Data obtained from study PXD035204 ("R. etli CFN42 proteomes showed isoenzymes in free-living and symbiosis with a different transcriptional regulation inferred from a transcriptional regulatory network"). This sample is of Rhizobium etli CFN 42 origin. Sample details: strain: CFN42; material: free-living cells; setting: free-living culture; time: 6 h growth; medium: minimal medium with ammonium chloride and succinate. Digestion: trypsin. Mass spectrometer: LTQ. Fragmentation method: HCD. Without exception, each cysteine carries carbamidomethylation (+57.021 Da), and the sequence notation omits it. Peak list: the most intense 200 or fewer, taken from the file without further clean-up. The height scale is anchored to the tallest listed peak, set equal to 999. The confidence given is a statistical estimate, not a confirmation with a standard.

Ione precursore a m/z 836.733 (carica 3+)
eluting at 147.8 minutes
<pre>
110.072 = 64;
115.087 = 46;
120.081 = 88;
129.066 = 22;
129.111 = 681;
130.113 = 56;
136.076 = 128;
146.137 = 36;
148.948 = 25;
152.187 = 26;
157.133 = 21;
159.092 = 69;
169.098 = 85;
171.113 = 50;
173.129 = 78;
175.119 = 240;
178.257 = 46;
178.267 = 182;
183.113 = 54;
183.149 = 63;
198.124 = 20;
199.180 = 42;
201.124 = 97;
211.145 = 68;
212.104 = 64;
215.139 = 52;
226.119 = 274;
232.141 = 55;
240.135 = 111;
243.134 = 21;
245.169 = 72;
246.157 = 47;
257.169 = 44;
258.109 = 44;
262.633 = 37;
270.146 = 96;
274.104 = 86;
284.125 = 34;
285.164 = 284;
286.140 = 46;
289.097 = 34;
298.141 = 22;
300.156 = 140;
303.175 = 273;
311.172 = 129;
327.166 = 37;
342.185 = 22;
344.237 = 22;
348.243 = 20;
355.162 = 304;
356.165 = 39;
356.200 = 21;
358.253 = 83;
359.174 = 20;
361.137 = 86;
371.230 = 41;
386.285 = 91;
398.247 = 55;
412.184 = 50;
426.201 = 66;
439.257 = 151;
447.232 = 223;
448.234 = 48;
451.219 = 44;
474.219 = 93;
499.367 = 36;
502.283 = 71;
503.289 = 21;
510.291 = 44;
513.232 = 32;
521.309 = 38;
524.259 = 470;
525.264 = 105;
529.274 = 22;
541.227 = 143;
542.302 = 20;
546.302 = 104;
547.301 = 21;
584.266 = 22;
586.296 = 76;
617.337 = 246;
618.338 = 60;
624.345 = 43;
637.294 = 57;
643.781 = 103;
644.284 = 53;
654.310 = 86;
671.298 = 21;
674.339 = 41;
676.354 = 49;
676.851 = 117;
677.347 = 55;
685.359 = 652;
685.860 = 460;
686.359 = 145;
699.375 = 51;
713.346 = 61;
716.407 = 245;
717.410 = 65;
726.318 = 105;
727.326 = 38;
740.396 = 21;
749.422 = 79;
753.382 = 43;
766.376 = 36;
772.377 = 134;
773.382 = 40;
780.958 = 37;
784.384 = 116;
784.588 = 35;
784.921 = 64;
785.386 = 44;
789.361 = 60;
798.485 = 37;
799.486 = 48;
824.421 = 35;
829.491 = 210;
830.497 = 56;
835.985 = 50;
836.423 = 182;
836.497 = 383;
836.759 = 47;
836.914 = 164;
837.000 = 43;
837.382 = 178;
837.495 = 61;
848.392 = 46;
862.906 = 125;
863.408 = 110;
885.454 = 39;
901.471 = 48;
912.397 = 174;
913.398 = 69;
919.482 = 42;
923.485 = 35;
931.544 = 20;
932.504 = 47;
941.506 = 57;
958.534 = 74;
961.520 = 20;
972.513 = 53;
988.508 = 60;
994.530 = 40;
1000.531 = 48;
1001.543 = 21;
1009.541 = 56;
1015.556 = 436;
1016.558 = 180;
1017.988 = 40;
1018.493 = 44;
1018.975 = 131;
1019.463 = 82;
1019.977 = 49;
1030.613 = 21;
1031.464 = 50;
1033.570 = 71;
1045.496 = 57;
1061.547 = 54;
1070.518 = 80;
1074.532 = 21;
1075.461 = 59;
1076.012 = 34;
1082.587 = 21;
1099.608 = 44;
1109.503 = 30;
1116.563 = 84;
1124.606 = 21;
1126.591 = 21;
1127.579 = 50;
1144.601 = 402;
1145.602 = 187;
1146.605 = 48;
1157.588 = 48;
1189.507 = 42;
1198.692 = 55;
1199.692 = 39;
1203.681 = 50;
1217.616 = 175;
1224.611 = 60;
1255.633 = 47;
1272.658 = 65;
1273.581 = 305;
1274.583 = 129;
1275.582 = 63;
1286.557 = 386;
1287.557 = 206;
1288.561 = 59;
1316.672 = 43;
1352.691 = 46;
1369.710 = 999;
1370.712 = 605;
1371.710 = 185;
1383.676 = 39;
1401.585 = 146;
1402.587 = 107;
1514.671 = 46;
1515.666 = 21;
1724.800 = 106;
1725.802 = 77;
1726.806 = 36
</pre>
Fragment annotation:
* 110.072 = immonium H
* 136.076 = immonium Y
* 159.092 = immonium W
* 173.129 = a2
* 175.119 = y1
* 183.113 = b2-H2O
* 201.124 = b2
* 240.135 = internal PAA
* 262.633 = y4^2
* 270.146 = b3-H2O
* 274.104 = internal SAD
* 284.125 = internal ADP
* 311.172 = internal PAAA
* 355.162 = internal ADPA
* 356.165 = internal ADPA isotope
* 361.137 = internal SSAD
* 439.257 = internal PLID
* 474.219 = b5
* 521.309 = internal PAAAPL
* 524.259 = y4
* 525.264 = y4 isotope
* 643.781 = y10^2
* 644.284 = y10^2 isotope
* 713.346 = b8
* 726.318 = y6
* 727.326 = y6 isotope
* 766.376 = b9-H2O
* 784.384 = b9
* 785.386 = b9 isotope
* 862.906 = y14^2
* 863.408 = y14^2 isotope
* 912.397 = y7
* 913.398 = y7 isotope
* 994.530 = b11
* 1017.988 = y18^2
* 1018.493 = y18^2 isotope
* 1075.461 = y8
* 1189.507 = y9
* 1286.557 = y10
* 1287.557 = y10 isotope
* 1288.561 = y10 2nd isotope
* 1401.585 = y11
* 1402.587 = y11 isotope
* 1514.671 = y12
* 1515.666 = y12 isotope
* 1724.800 = y14
* 1725.802 = y14 isotope
* 1726.806 = y14 2nd isotope
Likeliest peptide: LSSADPAAAPLIDPNYWSDPHDR (prob. 99%)
Formula: C111H162N30O37 | Calculated mass: 2507.1717 Da | Intensity explained: 25% | Backbone bonds with an ion: 13 of 22 | Source protein: Probable FAD-dependent L-sorbose dehydrogenase protein (RHE_CH01728, Q2K9G3) | Taxon: Rhizobium etli | Measured neutral mass: 2507.177 Da | Stretches of unproven order: L1-S2, S3-D5, P6-A8, P10-L11, S18-D19, P20-D22